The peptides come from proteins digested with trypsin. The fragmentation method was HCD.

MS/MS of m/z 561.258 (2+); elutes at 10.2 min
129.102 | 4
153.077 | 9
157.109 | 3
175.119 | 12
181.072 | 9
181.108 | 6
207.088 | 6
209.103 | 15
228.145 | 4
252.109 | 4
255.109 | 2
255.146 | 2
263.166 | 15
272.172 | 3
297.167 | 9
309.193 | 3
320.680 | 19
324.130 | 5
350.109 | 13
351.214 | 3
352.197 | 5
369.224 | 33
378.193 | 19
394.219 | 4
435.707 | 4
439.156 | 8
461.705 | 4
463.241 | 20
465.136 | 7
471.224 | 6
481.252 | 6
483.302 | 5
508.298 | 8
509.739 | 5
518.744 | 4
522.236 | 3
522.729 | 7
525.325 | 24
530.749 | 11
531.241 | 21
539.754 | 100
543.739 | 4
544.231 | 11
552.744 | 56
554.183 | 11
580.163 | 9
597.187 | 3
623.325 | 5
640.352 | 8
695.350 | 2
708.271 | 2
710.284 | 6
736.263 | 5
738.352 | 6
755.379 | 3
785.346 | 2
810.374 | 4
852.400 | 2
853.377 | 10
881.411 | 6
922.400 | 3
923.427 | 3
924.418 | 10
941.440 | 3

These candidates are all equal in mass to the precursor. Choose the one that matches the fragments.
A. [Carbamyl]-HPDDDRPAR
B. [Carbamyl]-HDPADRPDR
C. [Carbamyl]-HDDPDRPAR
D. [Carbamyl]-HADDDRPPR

Candidate D: [Carbamyl]-HADDDRPPR. The b and y ions that match come to 4 for A, 4 for B, 4 for C and 15 for D.

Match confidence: 0.99
Peak assignments: 153.077 is a_1, 157.109 is y_1-H2O, 175.119 is y_1, 181.072 is b_1, 252.109 is b_2, 255.146 is y_2-NH3, 263.166 is y_4²⁺, 272.172 is y_2, 320.680 is y_5²⁺, 351.214 is y_3-H2O, 352.197 is y_3-NH3, 369.224 is y_3, 378.193 is y_6²⁺, 435.707 is y_7²⁺, 471.224 is y_8²⁺, 508.298 is y_4-NH3, 525.325 is y_4, 552.744 is p-NH3²⁺, 597.187 is b_5, 623.325 is y_5-NH3, 640.352 is y_5, 736.263 is b_6-NH3, 738.352 is y_6-NH3, 755.379 is y_6, 852.400 is y_7-H2O, 853.377 is y_7-NH3, 923.427 is y_8-H2O, 924.418 is y_8-NH3, 941.440 is y_8